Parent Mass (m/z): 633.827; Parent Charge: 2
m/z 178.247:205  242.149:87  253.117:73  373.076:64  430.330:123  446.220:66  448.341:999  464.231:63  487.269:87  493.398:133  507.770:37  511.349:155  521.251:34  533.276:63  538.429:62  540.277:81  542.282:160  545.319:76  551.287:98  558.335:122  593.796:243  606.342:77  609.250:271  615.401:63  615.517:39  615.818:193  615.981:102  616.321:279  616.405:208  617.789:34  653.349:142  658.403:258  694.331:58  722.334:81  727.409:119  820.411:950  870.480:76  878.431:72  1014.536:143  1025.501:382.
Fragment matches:
  253.117 y2 +SF
  609.250 y6
  722.334 y7 +L
  878.431 y8 +R
  1025.501 y9 +F
  242.149 b2 +IQ
  545.319 b4 +FR
  658.403 b5 +L
  870.480 b7 +PD
  1014.536 b9 +GS
  507.770 b9++
  551.287 b10++ +S
  542.282 b10-H2O++
Candidate: IQFRLPDGSSF
Certainty: 0.99
Other candidates: none close
Modifications: none
Elemental formula: C58H87N15O17
Calculated mass: 1265.6404 Da
Bonds covered: 7 of 10
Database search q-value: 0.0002
Protein: UBX domain-containing protein 4 (UBXN4, Q92575)
Position in protein: 322-332
Neutral mass: 1265.639 Da
Order not shown by the fragments: I1-Q2, P6-D7, G8-S9

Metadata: Organism of origin: Homo sapiens. These are peptides measured without any protease digest. The experiment used CID for fragmentation.